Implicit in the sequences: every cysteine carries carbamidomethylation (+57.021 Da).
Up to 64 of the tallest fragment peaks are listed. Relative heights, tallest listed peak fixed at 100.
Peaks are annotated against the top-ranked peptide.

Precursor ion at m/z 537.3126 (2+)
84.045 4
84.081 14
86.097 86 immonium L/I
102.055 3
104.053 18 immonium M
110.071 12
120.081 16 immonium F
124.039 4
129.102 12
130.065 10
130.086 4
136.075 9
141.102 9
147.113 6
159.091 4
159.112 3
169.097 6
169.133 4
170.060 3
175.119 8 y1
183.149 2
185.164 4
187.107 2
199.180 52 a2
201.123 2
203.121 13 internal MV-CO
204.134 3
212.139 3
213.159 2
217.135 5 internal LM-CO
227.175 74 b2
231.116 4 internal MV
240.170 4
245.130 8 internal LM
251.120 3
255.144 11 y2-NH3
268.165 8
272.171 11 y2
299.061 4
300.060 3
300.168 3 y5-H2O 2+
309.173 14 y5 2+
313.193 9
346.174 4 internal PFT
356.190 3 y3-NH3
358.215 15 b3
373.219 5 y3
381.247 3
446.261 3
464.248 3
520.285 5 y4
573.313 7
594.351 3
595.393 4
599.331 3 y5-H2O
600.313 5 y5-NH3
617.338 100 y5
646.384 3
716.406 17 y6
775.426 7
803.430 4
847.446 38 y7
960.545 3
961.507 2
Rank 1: LLMVPFTPR [near certain]
Calculated monoisotopic mass: 1072.6103 Da
Error: +0.3 ppm
Intensity explained: 72%
Observed mass: 1072.611 Da

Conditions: The study covers Aedes aegypti and Dengue virus. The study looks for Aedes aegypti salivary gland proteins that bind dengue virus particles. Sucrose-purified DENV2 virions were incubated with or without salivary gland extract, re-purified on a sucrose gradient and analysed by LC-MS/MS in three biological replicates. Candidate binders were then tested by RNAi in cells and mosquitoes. The sample was digested using trypsin.